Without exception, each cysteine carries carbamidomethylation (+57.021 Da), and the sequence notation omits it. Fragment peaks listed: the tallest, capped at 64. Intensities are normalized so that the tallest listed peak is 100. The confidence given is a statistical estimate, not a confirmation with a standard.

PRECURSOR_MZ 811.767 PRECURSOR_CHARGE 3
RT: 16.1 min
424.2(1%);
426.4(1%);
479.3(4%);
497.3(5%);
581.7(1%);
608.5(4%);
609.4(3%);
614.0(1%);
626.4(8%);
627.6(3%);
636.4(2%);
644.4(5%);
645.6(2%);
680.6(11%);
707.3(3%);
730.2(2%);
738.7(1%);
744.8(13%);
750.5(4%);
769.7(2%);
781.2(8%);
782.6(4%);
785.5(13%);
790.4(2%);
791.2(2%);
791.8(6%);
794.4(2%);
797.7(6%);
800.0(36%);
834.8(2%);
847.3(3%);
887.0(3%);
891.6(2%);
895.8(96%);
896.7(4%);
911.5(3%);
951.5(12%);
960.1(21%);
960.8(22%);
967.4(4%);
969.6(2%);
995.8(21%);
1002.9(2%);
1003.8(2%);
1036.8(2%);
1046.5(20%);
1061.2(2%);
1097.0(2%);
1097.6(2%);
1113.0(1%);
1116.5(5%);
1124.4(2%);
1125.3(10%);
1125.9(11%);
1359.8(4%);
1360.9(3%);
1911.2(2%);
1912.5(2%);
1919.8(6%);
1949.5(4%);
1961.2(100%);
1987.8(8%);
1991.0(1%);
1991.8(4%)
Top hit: ALGTTAEPYAVPNIVDGKLTSTSK
Assignment confidence: strong, 90%
Cleavages seen: 10 of 23; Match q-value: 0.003; Source protein: Uncharacterized protein (PTTT1_LOCUS2700, A0A8J9X2N5); Protein positions: 38-61
Fragment matches: b6-H2O+ 497.3; b7-H2O+ 626.4; b7-H2O+ iso1 627.6; y6+ 636.4; b7+ 644.4; b7+ iso1 645.6; y13++ 680.6; y14++ 730.2; y22-H2O+++ or y22-NH3+++ 744.8; y22+++ 750.5; y16++ 847.3; y17++ 895.8; y18-NH3++ or y18-H2O++ 951.5; y18++ 960.1; y19++ 995.8; y20++ or a11+ 1046.5; y21++ 1097.0; y22++ 1125.3; y13+ 1359.8; y13+ iso1 1360.9; b19+ 1911.2

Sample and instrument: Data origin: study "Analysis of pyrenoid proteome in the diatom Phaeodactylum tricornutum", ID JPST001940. The sample under study is from Phaeodactylum tricornutum. The sample was digested using trypsin. Which instrument? LTQ Orbitrap. Fragment tolerance: 0.5 m/z.